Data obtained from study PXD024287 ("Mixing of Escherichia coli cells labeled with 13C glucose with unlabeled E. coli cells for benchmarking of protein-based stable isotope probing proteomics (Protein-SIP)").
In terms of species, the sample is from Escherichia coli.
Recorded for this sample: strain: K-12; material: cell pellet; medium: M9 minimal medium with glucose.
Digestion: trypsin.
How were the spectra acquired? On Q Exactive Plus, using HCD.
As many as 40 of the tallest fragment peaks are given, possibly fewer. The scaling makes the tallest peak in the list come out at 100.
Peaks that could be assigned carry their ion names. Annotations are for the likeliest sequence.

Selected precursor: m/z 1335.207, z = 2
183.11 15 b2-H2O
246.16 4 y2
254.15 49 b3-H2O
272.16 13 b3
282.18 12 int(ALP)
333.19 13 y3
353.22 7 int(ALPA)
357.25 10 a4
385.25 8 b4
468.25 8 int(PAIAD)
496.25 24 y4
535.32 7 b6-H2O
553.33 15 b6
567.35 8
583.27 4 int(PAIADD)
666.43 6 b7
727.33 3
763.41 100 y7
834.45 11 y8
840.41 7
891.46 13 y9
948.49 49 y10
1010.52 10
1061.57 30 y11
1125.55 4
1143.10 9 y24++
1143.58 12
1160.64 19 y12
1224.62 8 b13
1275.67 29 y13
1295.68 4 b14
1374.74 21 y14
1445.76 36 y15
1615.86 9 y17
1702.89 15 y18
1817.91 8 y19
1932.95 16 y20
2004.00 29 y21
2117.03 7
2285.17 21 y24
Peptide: VTALPAIADDSGLAVDVLGGAPGIYSAR
Confidence: high, 99%
Alternatives: -
Modifications: none
Elemental formula: C118H193N31O39
Calculated monoisotopic mass: 2668.4072 Da
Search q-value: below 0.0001
Source protein: dITP/XTP pyrophosphatase (rdgB, P52061)
Order not shown by the fragments: V1-A3, P5-A6, G12-L13, P22-I24, A27-R28